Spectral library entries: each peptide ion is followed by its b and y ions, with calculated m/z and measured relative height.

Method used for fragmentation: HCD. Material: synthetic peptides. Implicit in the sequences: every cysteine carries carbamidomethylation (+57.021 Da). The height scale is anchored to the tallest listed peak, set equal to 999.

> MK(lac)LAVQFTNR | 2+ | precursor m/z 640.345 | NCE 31
- 175.119 346 y1+
- 289.162 87 y2+
- 332.164 744 b2+
- 333.172 96 y5++
- 382.706 4 y6++
- 390.210 77 y3+
- 445.248 320 b3+
- 516.285 108 b4+
- 537.278 139 y4+
- 574.825 51 y9++
- 615.353 34 b5+
- 665.337 367 y5+
- 743.412 12 b6+
- 764.405 372 y6+
- 835.442 688 y7+
- 948.526 999 y8+
- 1148.642 67 y9+

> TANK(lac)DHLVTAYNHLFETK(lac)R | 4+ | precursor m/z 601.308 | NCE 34
- 173.092 243 b2+
- 175.119 203 y1+
- 244.129 41 b4++
- 287.135 24 b3+
- 370.172 25 b6++
- 375.235 45 y2+
- 426.714 22 b7++
- 476.283 115 y3+
- 501.772 179 y7++
- 558.793 55 y8++
- 600.985 28 y14+++
- 602.278 75 b5+
- 605.325 189 y4+
- 640.325 57 y9++
- 675.844 47 y10++
- 706.032 42 y16+++
- 726.367 141 y11++
- 739.337 34 b6+
- 744.047 204 y17+++
- 752.394 999 y5+
- 767.726 131 y18+++
- 775.902 162 y12++
- 832.444 104 y13++
- 865.478 505 y6+
- 900.973 60 y14++
- 951.489 94 b8+
- 958.487 48 y15++
- 1002.537 137 y7+
- 1114.553 84 b18++
- 1115.566 52 y17++
- 1116.580 81 y8+
- 1123.574 25 b10+
- 1279.643 44 y9+
- 1350.680 35 y10+
- 1451.728 51 y11+
- 1550.796 25 y12+

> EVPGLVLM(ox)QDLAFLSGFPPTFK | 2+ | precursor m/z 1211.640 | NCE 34
- 147.113 94 y1+
- 294.181 65 y2+
- 326.171 161 b3+
- 383.193 155 b4+
- 395.229 999 y3+
- 496.277 205 b5+
- 595.345 139 b6+
- 708.429 85 b7+

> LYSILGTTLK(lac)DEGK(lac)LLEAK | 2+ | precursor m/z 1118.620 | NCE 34
- 147.113 340 y1+
- 218.150 503 y2+
- 277.155 815 b2+
- 347.193 105 y3+
- 364.187 999 b3+
- 460.277 393 y4+
- 477.271 200 b4+
- 573.361 449 y5+
- 795.435 185 y13++
- 830.498 499 y7+
- 959.541 363 y8+
- 1074.568 652 y9+
- 1274.684 573 y10+
- 1387.768 299 y11+
- 1488.816 349 y12+
- 1589.863 180 y13+
- 1646.885 397 y14+
- 1759.969 188 y15+

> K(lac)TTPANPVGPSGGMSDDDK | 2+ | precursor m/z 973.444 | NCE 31
- 147.113 134 y1+
- 262.140 43 y2+
- 302.171 526 b2+
- 377.167 15 y3+
- 403.219 420 b3+
- 469.751 107 b9++
- 492.194 19 y4+
- 571.309 20 b5+
- 579.226 154 y5+
- 631.272 104 y13++
- 685.352 62 b6+
- 688.293 122 y14++
- 710.266 74 y6+
- 767.288 30 y7+
- 782.404 20 b7+
- 822.862 74 y17++
- 824.309 152 y8+
- 881.473 43 b8+
- 911.341 21 y9+
- 938.494 99 b9+
- 1008.394 254 y10+
- 1065.415 430 y11+
- 1261.536 999 y13+
- 1375.579 65 y14+
- 1446.617 15 y15+
- 1543.669 148 y16+
- 1644.717 22 y17+
- 1684.748 14 b17+

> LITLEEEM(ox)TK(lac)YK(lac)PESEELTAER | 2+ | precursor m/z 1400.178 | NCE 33
- 175.119 227 y1+
- 476.246 102 y4+
- 934.448 123 y8+
- 1160.543 999 y10+
- 1360.659 346 y11+
- 1523.722 258 y12+
- 1723.839 126 y13+
- 1824.886 203 y14+

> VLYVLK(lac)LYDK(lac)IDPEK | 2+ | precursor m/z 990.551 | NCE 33
- 147.113 91 y1+
- 213.160 689 b2+
- 276.155 74 y2+
- 373.208 999 y3+
- 376.223 958 b3+
- 475.292 242 b4+
- 488.235 437 y4+
- 588.376 90 b5+
- 601.319 132 y5+
- 696.866 12 y10++
- 753.409 9 y11++
- 788.492 147 b6+
- 801.435 238 y6+
- 804.450 22 b12++
- 901.576 28 b7+
- 916.462 271 y7+
- 1064.639 14 b8+
- 1079.526 645 y8+
- 1179.666 29 b9+
- 1192.610 673 y9+
- 1392.726 426 y10+
- 1505.810 356 y11+
- 1604.878 123 y12+
- 1767.942 53 y13+

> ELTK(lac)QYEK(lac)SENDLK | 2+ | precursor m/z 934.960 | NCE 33
- 147.113 199 y1+
- 243.134 203 b2+
- 260.197 284 y2+
- 344.182 43 b3+
- 375.224 146 y3+
- 489.267 252 y4+
- 544.298 50 b4+
- 618.309 230 y5+
- 672.356 42 b5+
- 705.341 607 y6+
- 835.420 52 b6+
- 905.457 416 y7+
- 1034.500 477 y8+
- 1197.563 999 y9+
- 1325.622 379 y10+
- 1525.738 103 y11+
- 1626.786 77 y12+

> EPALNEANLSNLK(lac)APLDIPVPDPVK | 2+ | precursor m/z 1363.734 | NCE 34
- 147.113 230 y1+
- 343.234 583 y3+
- 555.314 999 y5+
- 725.346 176 b7+
- 751.435 716 y7+
- 1189.683 645 y11+
- 1260.720 298 y12+